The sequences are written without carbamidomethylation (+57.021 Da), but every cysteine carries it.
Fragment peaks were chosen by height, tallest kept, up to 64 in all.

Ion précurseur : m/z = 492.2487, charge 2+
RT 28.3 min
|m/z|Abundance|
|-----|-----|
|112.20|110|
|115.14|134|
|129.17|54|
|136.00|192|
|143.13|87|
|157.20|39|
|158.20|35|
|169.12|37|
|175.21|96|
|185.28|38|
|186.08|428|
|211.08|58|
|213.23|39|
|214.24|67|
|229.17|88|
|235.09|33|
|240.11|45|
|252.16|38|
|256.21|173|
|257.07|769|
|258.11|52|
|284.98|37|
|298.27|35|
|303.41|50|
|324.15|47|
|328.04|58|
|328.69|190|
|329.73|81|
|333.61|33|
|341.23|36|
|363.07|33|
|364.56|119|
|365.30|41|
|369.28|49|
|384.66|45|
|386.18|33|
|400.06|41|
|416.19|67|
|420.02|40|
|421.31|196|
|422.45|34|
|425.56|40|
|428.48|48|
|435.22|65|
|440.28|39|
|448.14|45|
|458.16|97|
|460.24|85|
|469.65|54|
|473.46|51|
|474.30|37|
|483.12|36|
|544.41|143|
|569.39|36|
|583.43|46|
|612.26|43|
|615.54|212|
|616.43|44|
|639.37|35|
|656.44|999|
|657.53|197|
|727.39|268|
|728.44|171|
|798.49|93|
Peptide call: [+43.0058]-AAAAPTGPER (fairly high, 85%); or something else (very low, 15%)
Modified residues: carbamylation on the N-terminus
Elemental formula: C40H66N14O15
Monoisotopic mass: 982.4832 Da
Error: -0.4 ppm
Intensity explained: 54%
Bonds covered: 7 of 9
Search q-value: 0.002
Interpreted peaks:
- y1, 175.21
- y4, 458.16
- y6, 656.44
- y6²⁺, 328.69
- y7, 727.39
- y7²⁺, 364.56
- y8, 798.49
- b1, 115.14
- b2, 186.08
- b3, 257.07
- b7, 583.43
- y1-H2O, 157.20
- y4-H2O, 440.28
- y6-NH3, 639.37
- a3, 229.17
- y6 13C, 657.53

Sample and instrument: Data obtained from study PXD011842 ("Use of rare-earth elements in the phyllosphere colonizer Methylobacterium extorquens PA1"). Origin (species): Methylorubrum extorquens PA1. The sample: strain: PA1; material: bacterial cells. Protein cleavage by trypsin. The spectra come from Orbitrap Fusion, and fragmentation was by HCD. The fragment scans are low resolution (about ±0.5 m/z).